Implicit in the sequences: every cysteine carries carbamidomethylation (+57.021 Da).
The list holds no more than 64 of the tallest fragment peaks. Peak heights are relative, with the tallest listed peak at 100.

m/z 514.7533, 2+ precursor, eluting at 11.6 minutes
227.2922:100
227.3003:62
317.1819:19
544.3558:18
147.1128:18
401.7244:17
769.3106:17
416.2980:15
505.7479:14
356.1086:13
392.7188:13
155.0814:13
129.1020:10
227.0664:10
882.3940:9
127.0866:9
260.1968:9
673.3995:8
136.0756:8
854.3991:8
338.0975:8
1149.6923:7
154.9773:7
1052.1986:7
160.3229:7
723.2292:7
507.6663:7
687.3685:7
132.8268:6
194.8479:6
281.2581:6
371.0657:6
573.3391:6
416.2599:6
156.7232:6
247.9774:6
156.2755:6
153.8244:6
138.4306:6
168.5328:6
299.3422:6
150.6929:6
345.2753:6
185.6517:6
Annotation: y4 (544.3558) | y1 (147.1128) | y6++ (401.7244) | b6 (769.3106) | y3 (416.2980) | parent-H2O++ (505.7479) | b3 (356.1086) | y6-H2O++ (392.7188) | y1-H2O (129.1020) | b2 (227.0664) | b7 (882.3940) | y2 (260.1968) | y5 (673.3995) | a7 (854.3991) | b3-H2O (338.0975)
Peptide call: [-17.0265]-QDEEQRLK (prob. 99%)
Modified residues: cyclisation to pyroglutamate on the N-terminus | Chemical formula: C42H69N13O17 | Monoisotopic mass: 1027.4934 Da | Cleavages seen: 6 of 7 | Protein: Calreticulin (CALR, P27797) | Precursor neutral mass: 1027.492 Da | Order not shown by the fragments: Q1-D2

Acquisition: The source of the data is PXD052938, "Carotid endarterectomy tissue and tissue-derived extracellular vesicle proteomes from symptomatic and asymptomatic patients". The sample was obtained from Homo sapiens. The proteins underwent trypsin digestion. The instrument was Orbitrap Exploris 480, and the fragmentation method was HCD.